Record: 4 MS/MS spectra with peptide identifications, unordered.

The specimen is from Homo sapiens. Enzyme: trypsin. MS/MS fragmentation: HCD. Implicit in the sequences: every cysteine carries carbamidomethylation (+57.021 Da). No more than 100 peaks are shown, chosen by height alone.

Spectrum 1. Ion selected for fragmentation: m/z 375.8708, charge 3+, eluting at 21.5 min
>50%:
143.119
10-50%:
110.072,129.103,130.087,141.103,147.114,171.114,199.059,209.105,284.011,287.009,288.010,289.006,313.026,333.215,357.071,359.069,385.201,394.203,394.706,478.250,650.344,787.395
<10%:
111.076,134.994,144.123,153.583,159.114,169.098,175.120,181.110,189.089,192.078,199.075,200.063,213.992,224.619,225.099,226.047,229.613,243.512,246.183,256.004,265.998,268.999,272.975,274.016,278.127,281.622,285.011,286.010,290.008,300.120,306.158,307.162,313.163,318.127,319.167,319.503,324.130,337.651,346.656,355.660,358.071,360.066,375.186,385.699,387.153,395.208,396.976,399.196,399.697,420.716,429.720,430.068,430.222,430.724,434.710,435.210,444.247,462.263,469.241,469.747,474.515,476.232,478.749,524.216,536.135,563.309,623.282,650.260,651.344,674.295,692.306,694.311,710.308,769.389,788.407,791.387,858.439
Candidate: GLPAHSTESVK
Reliability: 0.99
Explained peaks: 143.119 a2; 394.203 y7²⁺; 110.072 immonium H; 650.344 y6; 147.114 y1; 130.087 y1-NH3; 129.103 y1-H2O; 171.114 b2; 787.395 y7; 385.201 y7-H2O²⁺; 209.105 AH internal; 478.250 y9²⁺; 333.215 y3; 141.103 PA-CO internal; 394.706 y7²⁺ iso1; 651.344 y6 iso1; 563.309 y5; 306.158 PAH internal; 858.439 y8; 385.699 y7-H2O²⁺ iso1; 623.282 PAHSTE internal; 144.123 a2 iso1; 478.749 y9²⁺ iso1; 169.098 PA internal; 429.720 y8²⁺; 420.716 y8-H2O²⁺; 444.247 y4-H2O; 430.222 y8²⁺ iso1; 246.183 y2; 769.389 y7-H2O; 462.263 y4; 469.241 y9-H2O²⁺; 319.167 y9³⁺; 430.724 y8²⁺ iso2; 395.208 y7²⁺ iso2; 189.089 ST internal; 469.747 y9-H2O²⁺ iso1; 319.503 y9³⁺ iso1; 181.110 AH-CO internal; 111.076 immonium H iso1; 225.099 HS internal

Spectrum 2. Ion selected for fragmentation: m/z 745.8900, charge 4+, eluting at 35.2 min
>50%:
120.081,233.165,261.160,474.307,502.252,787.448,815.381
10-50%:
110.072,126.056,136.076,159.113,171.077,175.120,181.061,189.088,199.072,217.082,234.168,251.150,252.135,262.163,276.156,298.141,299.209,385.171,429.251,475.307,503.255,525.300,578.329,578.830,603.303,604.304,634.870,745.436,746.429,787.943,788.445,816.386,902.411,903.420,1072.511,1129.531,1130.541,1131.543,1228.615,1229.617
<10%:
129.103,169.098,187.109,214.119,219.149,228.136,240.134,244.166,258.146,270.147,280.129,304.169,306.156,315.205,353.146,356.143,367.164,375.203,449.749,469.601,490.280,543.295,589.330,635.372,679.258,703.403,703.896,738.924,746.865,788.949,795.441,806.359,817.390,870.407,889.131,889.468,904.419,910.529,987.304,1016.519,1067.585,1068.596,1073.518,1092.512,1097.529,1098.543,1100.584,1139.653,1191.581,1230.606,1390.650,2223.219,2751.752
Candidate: ESVSTNNRVQYEPAHLAPLREDSVLR
Reliability: 0.90
Explained peaks: 474.307 y4; 787.448 y14²⁺; 175.120 y1; 199.072 b2-H2O; 787.943 y14²⁺ iso1; 110.072 immonium H; 298.141 b3-H2O; 217.082 b2; 136.076 immonium Y; 788.445 y14²⁺ iso2; 189.088 a2; 578.329 y10²⁺; 475.307 y4 iso1; 525.300 y14³⁺; 578.830 y10²⁺ iso1; 385.171 b4-H2O; 634.870 y11²⁺; 738.924 y13²⁺; 1097.529 b10-H2O; 870.407 b8-H2O; 635.372 y11²⁺ iso1; 889.468 y23³⁺ iso1; 1067.585 y9-NH3; 490.280 PAHLA internal; 306.156 PAH internal; 1390.650 b12-NH3; 788.949 y14²⁺ iso3; 589.330 y5; 703.403 y12²⁺; 1068.596 y9-NH3 iso1; 889.131 y23³⁺

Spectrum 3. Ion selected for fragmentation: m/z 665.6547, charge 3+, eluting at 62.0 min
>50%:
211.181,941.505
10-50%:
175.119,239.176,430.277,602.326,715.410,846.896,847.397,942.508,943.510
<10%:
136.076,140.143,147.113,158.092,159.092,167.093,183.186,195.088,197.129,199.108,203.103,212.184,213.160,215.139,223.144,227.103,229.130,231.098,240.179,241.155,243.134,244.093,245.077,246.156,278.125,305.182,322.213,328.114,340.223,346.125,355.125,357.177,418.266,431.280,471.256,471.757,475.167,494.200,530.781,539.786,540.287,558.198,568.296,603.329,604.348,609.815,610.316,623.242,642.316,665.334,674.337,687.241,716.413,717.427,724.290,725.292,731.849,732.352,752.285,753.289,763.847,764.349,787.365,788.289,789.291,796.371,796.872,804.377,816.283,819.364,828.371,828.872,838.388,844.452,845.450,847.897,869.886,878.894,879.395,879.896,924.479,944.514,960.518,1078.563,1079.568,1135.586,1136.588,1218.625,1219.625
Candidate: (ac)-VLTEDEMGHPEIGDAIAR
Reliability: 0.99
Explained peaks: 941.505 y9; 942.508 y9 iso1; 430.277 y4; 175.119 y1; 715.410 y7; 602.326 y6; 943.510 y9 iso2; 844.452 y8; 1135.586 y11; 1136.588 y11 iso1; 539.786 y10²⁺; 471.256 y9²⁺; 346.125 TED internal; 1078.563 y10; 716.413 y7 iso1; 431.280 y4 iso1; 229.130 y2-NH3; 603.329 y6 iso1; 540.287 y10²⁺ iso1; 246.156 y2; 845.450 y8 iso1; 471.757 y9²⁺ iso1; 924.479 y9-NH3; 1079.568 y10 iso1; 530.781 y10-H2O²⁺; 328.114 TED-H2O internal; 357.177 IGDA internal; 475.167 TEDE internal; 568.296 y11²⁺; 244.093 GDA internal; 158.092 y1-NH3; 944.514 y9 iso3

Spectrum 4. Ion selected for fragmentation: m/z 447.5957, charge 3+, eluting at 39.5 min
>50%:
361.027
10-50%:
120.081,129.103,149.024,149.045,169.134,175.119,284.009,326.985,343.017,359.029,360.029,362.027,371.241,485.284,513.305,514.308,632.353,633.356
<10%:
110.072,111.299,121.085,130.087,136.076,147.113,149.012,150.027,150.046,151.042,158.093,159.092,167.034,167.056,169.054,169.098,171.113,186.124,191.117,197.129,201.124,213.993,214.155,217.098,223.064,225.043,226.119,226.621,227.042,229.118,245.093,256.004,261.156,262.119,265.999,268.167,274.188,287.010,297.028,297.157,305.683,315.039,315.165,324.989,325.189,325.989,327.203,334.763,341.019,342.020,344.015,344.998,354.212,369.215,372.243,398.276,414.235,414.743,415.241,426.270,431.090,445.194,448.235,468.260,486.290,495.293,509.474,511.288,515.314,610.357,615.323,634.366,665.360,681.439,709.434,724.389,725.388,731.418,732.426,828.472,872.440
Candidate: DKAVVPVFNPVR
Reliability: 0.99
Explained peaks: 513.305 b5; 120.081 immonium F; 632.353 y5; 371.241 y3; 175.119 y1; 485.284 y4; 633.356 y5 iso1; 514.308 b5 iso1; 414.235 b4; 354.212 y3-NH3; 226.119 b2-H2O; 468.260 y4-NH3; 486.290 y4 iso1; 828.472 y7; 372.243 y3 iso1; 415.241 b4 iso1; 731.418 y6; 610.357 b6; 398.276 KAVV internal; 732.426 y6 iso1; 121.085 immonium F iso1; 305.683 b6²⁺; 274.188 y2; 158.093 y1-NH3; 186.124 y3²⁺; 495.293 b5-H2O; 615.323 y5-NH3; 414.743 y7²⁺; 315.165 b3; 297.157 b3-H2O; 515.314 b5 iso2